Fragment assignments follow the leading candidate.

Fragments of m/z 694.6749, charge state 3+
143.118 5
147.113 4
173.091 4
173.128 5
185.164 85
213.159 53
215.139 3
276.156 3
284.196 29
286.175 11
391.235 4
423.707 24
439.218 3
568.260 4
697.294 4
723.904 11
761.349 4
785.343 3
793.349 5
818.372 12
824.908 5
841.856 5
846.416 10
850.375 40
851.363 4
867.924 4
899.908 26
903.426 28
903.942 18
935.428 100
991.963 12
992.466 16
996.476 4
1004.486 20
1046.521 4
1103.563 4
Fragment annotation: y1 +K 147.113 | y2 +E 276.156 | y3 +Y 439.218 | y4 +E 568.260 | y5 +E 697.294 | y12^2 793.349 | y13^2 +N 850.375 | y14^2 +V 899.908 | y15^2 +A 935.428 | y16^2 +L 991.963 | b2 +VL 213.159 | b3 +A 284.196 | b15^2 903.942 | y13-CH4SO^2 818.372 | y13-NH3^2 841.856 | y15-CH4SO^2 903.426 | a2 185.164 | y16^2 13C 992.466
Assignment: VLAVNQENEKLM[+15.9949]EEYEK (0.99)
Molecular formula: C89H144N22O33S
Monoisotopic mass: 2080.9987 Da
Matched intensity: 78%
Protein: Alpha-actinin-3 (Actn3, O88990)
Neutral mass: 2081.003 Da
Stretches of unproven order: Q6-M12

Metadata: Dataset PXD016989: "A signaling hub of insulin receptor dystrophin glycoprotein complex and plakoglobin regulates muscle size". Origin (species): Mus musculus. Sample conditions: extract: anion exchange (Resource Q) protein complex fraction, SDS-PAGE lane in-gel digest. Enzymatic digestion was performed using trypsin. For these measurements the instrument was Q Exactive and fragmentation was done by HCD.